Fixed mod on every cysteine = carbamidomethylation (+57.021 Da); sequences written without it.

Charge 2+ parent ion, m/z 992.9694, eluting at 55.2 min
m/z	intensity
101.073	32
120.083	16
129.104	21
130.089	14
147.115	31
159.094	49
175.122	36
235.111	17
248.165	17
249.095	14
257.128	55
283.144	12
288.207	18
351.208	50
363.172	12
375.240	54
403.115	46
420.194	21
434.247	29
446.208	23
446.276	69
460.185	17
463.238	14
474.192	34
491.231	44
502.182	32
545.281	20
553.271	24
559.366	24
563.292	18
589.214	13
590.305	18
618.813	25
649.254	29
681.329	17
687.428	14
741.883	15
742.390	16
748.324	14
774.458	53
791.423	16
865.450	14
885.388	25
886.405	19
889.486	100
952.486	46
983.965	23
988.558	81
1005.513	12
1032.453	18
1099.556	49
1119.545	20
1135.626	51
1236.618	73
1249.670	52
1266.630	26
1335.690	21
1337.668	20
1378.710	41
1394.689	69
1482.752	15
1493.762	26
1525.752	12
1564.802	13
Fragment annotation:
y8	889.486
y9	988.558
y4	446.276
y3	375.240
y7	774.458
y11	1249.670
y10	1135.626
imm(W)	159.094
y12	1378.710
y1	175.122
imm(Q)	101.073
y5	559.366
parent-H2O++	983.965
b9-CH4SO	1032.453
y2	288.207
b4	460.185
imm(F)	120.083
y6	687.428
b5-H2O	589.214
y13	1525.752
Top candidate: GDWTM[+15.9949]ENFVDSQIASIR (99%)
Theoretical neutral mass: 1983.8996 Da
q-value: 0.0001
Organism: Brochothrix thermosphacta
Observed mass: 1983.924 Da
Order not shown by the fragments: G1-T4
Apparently also in the isolation window: AGQYAVGAFNTNNLEWTK (2+), giving y1 147.115, y2 248.165, b3 257.128, b4 420.194, y3 434.247, b5 491.231, y4 563.292, b6 590.305, y8 1005.513, y10 1266.630, y11 1337.668, y12 1394.689, y13 1493.762, y14 1564.802

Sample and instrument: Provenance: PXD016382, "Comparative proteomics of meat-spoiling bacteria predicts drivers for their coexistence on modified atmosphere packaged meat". Sample details: material: bacterial cells; medium: meat simulation medium; time: exponential growth phase. Digestion enzyme: trypsin. Which instrument and fragmentation? Q Exactive HF-X and HCD.